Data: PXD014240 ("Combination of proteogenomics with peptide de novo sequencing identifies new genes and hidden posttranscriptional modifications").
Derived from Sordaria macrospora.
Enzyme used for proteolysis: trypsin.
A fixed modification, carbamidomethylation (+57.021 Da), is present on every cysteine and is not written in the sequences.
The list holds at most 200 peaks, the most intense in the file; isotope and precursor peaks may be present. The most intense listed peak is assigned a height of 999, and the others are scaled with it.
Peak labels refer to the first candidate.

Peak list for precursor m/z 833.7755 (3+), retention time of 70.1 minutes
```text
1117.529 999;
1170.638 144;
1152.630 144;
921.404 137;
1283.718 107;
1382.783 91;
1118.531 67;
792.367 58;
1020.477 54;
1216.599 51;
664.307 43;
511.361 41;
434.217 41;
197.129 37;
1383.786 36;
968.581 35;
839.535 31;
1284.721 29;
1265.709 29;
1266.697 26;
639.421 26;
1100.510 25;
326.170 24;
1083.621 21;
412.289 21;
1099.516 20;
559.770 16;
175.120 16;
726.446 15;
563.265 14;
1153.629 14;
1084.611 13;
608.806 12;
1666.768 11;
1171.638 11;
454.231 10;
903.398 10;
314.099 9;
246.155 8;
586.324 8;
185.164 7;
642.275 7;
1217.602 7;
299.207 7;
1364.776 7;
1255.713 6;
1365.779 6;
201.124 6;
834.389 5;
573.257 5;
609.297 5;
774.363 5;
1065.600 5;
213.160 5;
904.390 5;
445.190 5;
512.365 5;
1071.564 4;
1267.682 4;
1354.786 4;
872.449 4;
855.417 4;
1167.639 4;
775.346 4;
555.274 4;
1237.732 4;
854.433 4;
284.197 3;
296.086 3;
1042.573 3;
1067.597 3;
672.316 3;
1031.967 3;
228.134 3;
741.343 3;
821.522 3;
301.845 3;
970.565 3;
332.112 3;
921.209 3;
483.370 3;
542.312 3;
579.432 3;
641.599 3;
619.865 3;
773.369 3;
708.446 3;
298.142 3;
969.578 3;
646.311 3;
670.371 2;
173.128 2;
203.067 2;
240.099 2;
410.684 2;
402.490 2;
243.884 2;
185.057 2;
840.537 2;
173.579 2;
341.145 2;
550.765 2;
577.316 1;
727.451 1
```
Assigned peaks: 175.120: y_1 +R; 246.155: y_2 +A; 434.217: y_4 +GM; 563.265: y_5 +E; 664.307: y_6 +T; 792.367: y_7 +Q; 921.404: y_8 +E; 1020.477: y_9 +V; 1117.529: y_10 +P; 1216.599: y_11 +V; 608.806: y_11++; 299.207: b_3 +KAV; 412.289: b_4 +L; 511.361: b_5 +V; 639.421: b_6 +Q; 726.446: b_7 +S; 839.535: b_8 +L; 968.581: b_9 +E; 1083.621: b_10 +D; 542.312: b_10++; 1170.638: b_11 +S; 1283.718: b_12 +L; 1382.783: b_13 +V; 774.363: y_7-H2O; 775.346: y_7-NH3; 903.398: y_8-H2O; 904.390: y_8-NH3; 1099.516: y_10-H2O; 1100.510: y_10-NH3; 550.765: y_10-NH3++; 708.446: b_7-H2O; 821.522: b_8-H2O; 1065.600: b_10-H2O; 1152.630: b_11-H2O; 577.316: b_11-NH3++; 1265.709: b_12-H2O; 1266.697: b_12-NH3; 1364.776: b_13-H2O; 1354.786: a_13; 173.128: internal SL-CO; 185.057: internal DS-H2O; 185.164: internal VL-CO; 197.129: internal VP; 201.124: internal SL; 203.067: internal DS; 213.160: internal VL; 228.134: internal VQ; 284.197: internal AVL; 326.170: internal PVE; 445.190: internal SLED; 454.231: internal PVEQ; 555.274: internal PVEQT; 512.365: b_5 iso1; 727.451: b_7 iso1; 840.537: b_8 iso1; 969.578: b_9 iso1; 1118.531: y_10 iso1; 1153.629: b_11-H2O iso1; 1171.638: b_11 iso1; 1217.602: y_11 iso1; 1284.721: b_12 iso1; 1365.779: b_13-H2O iso1; 1383.786: b_13 iso1
Putative peptide: KAVLVQSLEDSLVPVEQTEGMAR [confident]
Monoisotopic mass: 2498.3050 Da
Mass error: -0.1 ppm
Share of listed intensity explained: 93%
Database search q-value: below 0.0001
Organism: Sordaria macrospora
Neutral mass: 2498.305 Da